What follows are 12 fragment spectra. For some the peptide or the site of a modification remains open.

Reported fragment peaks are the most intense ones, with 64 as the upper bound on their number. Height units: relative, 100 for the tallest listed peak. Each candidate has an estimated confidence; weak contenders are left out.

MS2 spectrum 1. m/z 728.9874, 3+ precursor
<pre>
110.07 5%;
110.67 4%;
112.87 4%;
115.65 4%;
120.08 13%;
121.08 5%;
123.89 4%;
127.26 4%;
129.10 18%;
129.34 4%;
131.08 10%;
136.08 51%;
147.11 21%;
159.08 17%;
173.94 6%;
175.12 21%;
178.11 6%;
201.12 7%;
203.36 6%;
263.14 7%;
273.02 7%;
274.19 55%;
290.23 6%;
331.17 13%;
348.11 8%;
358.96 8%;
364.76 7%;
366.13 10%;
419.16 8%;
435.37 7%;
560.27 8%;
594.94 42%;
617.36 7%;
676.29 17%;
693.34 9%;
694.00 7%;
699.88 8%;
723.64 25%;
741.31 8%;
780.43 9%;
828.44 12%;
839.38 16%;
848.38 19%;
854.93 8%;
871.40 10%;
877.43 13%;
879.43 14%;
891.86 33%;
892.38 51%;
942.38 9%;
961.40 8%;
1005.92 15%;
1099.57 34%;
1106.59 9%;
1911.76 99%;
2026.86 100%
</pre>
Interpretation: no reliable match

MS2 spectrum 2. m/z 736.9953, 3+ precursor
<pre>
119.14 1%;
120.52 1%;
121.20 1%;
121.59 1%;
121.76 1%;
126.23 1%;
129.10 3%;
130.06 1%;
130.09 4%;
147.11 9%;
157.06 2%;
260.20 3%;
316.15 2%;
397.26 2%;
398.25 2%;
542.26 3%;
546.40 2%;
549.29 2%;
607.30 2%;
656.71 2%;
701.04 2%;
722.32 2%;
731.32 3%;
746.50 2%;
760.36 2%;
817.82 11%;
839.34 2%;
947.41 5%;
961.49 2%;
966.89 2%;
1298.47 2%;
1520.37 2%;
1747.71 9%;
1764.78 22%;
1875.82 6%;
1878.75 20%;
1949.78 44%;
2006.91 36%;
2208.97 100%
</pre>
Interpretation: SDLEMQYETLQEELMALK and a calcium ion in place of two protons (+37.947 Da), position not fixed by the fragments, 40%; other, 60%
Fragment matches:
129.10 → y1-H2O+
130.09 → y1-NH3+
147.11 → y1+
260.20 → y2+
316.15 → b3+
607.30 → y10++
731.32 → precursor-NH3+++
947.41 → y15++
1747.71 → b14+
1764.78 → y14+
1875.82 → y15-H2O+
1878.75 → b15+
1949.78 → b16+
2006.91 → y16+
2208.97 → precursor+

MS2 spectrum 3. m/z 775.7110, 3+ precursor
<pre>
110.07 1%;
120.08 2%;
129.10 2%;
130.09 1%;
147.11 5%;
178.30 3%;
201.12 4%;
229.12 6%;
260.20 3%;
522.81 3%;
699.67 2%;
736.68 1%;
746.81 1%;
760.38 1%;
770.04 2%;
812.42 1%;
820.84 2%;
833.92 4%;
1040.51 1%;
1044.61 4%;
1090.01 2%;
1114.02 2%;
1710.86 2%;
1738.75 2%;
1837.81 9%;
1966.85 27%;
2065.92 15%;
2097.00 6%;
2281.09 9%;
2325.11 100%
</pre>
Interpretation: VEEQEPELTSTPNFVVEVIK + a calcium ion in place of two protons (+37.947 Da) (site open), 40%; other, 60%
Fragment matches:
120.08 → immonium F
129.10 → y1-H2O+
130.09 → y1-NH3+
147.11 → y1+
201.12 → a2+
229.12 → b2+
260.20 → y2+
522.81 → y9++
699.67 → y18+++
770.04 → precursor-NH3+++
1044.61 → y9+
1710.86 → y15+
1738.75 → b15+
1837.81 → b16+
1966.85 → b17+
2065.92 → b18+
2097.00 → y18+
2325.11 → precursor+

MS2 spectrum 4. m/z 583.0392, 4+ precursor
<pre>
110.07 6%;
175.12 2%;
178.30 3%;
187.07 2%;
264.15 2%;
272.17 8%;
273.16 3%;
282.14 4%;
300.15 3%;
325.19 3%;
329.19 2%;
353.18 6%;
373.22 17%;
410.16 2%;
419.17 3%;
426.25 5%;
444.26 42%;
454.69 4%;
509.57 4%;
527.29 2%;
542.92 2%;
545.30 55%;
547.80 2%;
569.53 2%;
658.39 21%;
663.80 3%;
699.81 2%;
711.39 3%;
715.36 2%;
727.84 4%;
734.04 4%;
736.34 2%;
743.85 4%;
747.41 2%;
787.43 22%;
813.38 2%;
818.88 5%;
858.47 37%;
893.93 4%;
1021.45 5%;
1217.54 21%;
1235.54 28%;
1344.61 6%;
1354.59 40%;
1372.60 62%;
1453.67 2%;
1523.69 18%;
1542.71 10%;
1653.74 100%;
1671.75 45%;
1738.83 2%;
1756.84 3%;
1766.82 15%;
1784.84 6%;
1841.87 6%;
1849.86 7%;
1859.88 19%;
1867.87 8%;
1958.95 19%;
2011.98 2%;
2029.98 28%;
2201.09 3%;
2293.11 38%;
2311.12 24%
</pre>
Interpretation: EGLAVAEEALVDHVAELTATPR + a calcium ion in place of two protons (+37.947 Da) (site open), 90%
Fragment matches:
110.07 → immonium H
175.12 → y1+
187.07 → b2+
264.15 → y5-H2O++
272.17 → y2+
273.16 → y5++
282.14 → b3-H2O+
300.15 → b3+
353.18 → b4-H2O+
373.22 → y3+
426.25 → y4-H2O+
444.26 → y4+
527.29 → y5-H2O+
545.30 → y5+
547.80 → y10++
658.39 → y6+
711.39 → y13++
734.04 → y21+++
736.34 → b14++
787.43 → y7+
858.47 → y8+
1021.45 → b10+
1217.54 → b12-H2O+
1235.54 → b12+
1344.61 → a13+
1354.59 → b13-H2O+
1372.60 → b13+
1453.67 → b14-H2O+
1542.71 → b15+
1653.74 → b16-H2O+
1671.75 → b16+
1756.84 → a17+
1766.82 → b17-H2O+
1784.84 → b17+
1841.87 → y17-H2O+
1859.88 → y17+
1867.87 → b18-H2O+
1958.95 → y18+
2011.98 → y19-H2O+
2029.98 → y19+

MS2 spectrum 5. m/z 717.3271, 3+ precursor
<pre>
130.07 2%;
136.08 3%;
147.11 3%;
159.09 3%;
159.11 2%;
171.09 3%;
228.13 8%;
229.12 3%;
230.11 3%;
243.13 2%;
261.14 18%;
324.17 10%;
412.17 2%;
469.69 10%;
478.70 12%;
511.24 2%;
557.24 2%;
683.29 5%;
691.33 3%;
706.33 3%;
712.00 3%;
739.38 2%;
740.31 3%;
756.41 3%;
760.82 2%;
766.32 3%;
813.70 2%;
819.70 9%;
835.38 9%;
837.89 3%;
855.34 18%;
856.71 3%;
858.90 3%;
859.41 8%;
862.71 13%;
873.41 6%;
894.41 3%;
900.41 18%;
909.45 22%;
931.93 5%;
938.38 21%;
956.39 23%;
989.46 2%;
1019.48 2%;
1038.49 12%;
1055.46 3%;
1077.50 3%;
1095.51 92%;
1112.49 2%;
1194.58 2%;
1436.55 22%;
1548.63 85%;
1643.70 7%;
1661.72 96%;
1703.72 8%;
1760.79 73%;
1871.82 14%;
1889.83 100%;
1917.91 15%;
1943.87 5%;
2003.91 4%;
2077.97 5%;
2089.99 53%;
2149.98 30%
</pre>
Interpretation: SVHC(cam)QAGDTVGEGDLLVELE plus a sodium ion in place of a proton (+21.982 Da), site not determined, 90%
Fragment matches:
159.11 → a2+
229.12 → internal VE
243.13 → y2-H2O+
261.14 → y2+
324.17 → b3+
469.69 → b9-H2O++
478.70 → b9++
683.29 → b6+
740.31 → b7+
766.32 → b15-NH3++
855.34 → b8+
909.45 → y8+
938.38 → b9-H2O+
956.39 → b9+
1038.49 → y9+
1055.46 → b10+
1077.50 → y10-H2O+
1095.51 → y10+
1112.49 → b11+
1194.58 → y11+
1548.63 → b15+
1643.70 → b16-H2O+
1661.72 → b16+
1760.79 → b17+
1871.82 → b18-H2O+
1889.83 → b18+
2149.98 → precursor+

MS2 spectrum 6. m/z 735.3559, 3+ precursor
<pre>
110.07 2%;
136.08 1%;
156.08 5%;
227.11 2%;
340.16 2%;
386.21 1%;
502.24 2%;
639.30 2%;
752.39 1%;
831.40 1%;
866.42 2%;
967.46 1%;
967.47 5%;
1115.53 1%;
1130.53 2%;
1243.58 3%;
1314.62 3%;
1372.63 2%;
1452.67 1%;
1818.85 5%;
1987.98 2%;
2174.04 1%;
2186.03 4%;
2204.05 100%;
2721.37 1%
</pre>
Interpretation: unidentified

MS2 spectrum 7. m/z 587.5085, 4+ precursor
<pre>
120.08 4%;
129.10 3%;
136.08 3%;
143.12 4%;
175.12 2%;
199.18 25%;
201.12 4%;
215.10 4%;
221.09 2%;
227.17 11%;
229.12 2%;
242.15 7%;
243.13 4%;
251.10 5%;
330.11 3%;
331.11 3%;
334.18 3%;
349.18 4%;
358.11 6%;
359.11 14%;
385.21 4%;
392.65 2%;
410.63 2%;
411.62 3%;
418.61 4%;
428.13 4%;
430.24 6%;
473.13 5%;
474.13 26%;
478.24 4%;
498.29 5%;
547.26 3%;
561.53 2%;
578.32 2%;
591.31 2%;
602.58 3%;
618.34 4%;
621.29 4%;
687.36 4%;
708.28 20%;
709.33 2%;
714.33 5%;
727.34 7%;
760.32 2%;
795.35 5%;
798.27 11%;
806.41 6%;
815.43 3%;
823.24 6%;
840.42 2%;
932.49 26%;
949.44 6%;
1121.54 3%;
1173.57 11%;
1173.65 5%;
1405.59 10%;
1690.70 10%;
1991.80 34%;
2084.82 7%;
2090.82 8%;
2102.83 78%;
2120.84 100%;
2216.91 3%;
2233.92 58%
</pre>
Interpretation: unidentified

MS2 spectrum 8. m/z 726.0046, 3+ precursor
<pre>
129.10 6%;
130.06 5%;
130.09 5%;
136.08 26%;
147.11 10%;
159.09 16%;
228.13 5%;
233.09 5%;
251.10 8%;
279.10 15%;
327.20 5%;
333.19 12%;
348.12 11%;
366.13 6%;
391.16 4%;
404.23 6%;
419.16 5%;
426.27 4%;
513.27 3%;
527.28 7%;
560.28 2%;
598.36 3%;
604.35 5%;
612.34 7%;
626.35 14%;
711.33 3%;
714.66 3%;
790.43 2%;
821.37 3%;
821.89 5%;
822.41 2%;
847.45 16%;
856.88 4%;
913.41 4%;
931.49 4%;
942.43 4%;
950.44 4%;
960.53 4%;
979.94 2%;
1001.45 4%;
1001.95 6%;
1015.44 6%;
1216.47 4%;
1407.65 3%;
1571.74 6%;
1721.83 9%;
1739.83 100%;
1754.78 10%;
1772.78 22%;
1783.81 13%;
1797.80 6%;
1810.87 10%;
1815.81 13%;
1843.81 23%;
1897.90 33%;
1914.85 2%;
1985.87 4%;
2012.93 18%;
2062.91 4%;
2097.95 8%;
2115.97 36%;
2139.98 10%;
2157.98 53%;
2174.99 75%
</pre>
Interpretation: YDSAPATDGSGTALGWTVAWK + a sodium ion in place of a proton (+21.982 Da) (site open), 90%
Fragment matches:
129.10 → y1-H2O+
130.09 → y1-NH3+
136.08 → immonium Y
147.11 → y1+
159.09 → immonium W
251.10 → a2+
279.10 → b2+
333.19 → y2+
348.12 → b3-H2O+
366.13 → b3+
404.23 → y3+
419.16 → b4-H2O+
604.35 → y5+
790.43 → y6+
821.89 → y16++
847.45 → y7+
960.53 → y8+
1216.47 → b13+
1571.74 → y15+
1721.83 → y17-H2O+
1739.83 → y17+
1754.78 → b18-H2O+
1772.78 → b18+
1810.87 → y18+
1815.81 → a19+
1843.81 → b19+
1897.90 → y19+
2012.93 → y20+

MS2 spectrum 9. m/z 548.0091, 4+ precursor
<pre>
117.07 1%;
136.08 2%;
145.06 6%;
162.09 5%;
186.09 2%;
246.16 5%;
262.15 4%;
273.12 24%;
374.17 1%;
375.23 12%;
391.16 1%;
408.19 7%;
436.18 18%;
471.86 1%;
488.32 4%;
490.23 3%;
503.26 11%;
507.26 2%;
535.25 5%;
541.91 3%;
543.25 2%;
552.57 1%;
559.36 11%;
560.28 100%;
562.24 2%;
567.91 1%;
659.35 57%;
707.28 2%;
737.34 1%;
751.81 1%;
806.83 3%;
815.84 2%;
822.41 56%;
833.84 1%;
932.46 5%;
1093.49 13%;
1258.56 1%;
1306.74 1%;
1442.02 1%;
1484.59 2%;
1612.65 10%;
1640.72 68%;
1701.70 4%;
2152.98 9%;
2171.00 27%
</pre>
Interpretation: EAEKLESEHPDQAQAILSR with a calcium ion in place of two protons (+37.947 Da) (unlocalised), 40%; other, 60%
Fragment matches:
262.15 → y2+
375.23 → y3+
488.32 → y4+
559.36 → y5+
567.91 → b15+++
707.28 → b12-H2O++
751.81 → b13++
806.83 → b14-H2O++
815.84 → b14++
1484.59 → b13-H2O+
1612.65 → b14-H2O+
1701.70 → b15+

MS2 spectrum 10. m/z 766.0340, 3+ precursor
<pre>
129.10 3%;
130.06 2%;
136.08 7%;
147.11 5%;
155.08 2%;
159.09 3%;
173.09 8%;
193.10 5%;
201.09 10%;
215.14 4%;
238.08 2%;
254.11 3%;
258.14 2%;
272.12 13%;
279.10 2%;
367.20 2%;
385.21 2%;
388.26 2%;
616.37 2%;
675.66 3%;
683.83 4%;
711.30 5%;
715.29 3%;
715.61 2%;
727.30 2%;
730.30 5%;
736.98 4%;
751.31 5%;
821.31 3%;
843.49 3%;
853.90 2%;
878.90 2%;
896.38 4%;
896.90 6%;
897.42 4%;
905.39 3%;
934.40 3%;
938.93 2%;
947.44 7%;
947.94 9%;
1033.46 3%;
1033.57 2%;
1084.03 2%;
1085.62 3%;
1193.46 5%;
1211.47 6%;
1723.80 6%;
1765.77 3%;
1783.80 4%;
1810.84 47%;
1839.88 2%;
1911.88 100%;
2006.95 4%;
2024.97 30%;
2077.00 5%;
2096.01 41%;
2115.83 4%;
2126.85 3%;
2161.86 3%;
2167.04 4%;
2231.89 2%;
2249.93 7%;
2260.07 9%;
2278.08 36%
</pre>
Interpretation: unknown

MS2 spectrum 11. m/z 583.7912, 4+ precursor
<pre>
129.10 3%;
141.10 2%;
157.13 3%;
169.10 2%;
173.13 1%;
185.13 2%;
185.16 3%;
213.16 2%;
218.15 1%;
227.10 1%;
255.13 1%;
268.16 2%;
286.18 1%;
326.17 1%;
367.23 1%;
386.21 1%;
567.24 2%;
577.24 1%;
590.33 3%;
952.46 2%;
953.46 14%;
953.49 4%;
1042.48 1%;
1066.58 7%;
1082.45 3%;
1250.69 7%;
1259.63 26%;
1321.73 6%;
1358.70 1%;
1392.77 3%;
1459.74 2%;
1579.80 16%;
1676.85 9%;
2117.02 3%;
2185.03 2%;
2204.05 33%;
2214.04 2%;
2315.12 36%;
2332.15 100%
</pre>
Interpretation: KSESEVEEAAAIIAQRPDNPR + a sodium ion in place of a proton (+21.982 Da) (site open), 40%; other, 60%
Fragment matches:
386.21 → y3+
590.33 → y10++
953.49 → y8+
1066.58 → y9+
1082.45 → b10+
1250.69 → y11+
1321.73 → y12+
1392.77 → y13+
2117.02 → y19+
2204.05 → y20+
2332.15 → precursor+

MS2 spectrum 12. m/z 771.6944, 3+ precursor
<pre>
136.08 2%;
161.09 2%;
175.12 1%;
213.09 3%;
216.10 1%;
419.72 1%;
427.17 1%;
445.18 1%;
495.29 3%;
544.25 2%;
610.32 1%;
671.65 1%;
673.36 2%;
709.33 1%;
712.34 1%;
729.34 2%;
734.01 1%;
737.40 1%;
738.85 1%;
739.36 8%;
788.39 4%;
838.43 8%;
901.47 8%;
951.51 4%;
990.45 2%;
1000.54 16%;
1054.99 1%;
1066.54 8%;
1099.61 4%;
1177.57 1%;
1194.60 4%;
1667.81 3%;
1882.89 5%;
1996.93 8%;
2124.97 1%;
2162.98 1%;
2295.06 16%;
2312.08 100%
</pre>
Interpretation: TSQNSELNNMQDLVEDYK(cam)K, 65%; TSQNSELNNMQDLVEDYKK(cam), 5%; other, 30%
Fragment matches (first sequence):
136.08 → immonium Y
161.09 → a2+
419.72 → y6++
495.29 → y3+
610.32 → y4+
739.36 → y5+
838.43 → y6+
951.51 → y7+
990.45 → y16-NH3++
1066.54 → y8+
1177.57 → y9-NH3+
1194.60 → y9+
1882.89 → y15+
1996.93 → y16+
2124.97 → y17+

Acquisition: Origin (species): Homo sapiens. Affinity purification-mass spectrometry of Twin-Strep-tagged PD-1 expressed in Jurkat T cells to define the PD-1 interactome after contact with Raji B cells, with or without PD-L1 and the superantigen SEE. Cells were lysed before or 2 and 5 min after contact, with untagged PD-1 Jurkat cells as specificity controls, in three biological replicates. The runs here are peak lists from data-dependent runs used for spectral library building. Digestion enzyme: trypsin. These spectra were measured on Orbitrap Fusion Lumos. The software merged each recognised isotope cluster into one peak at charge 1.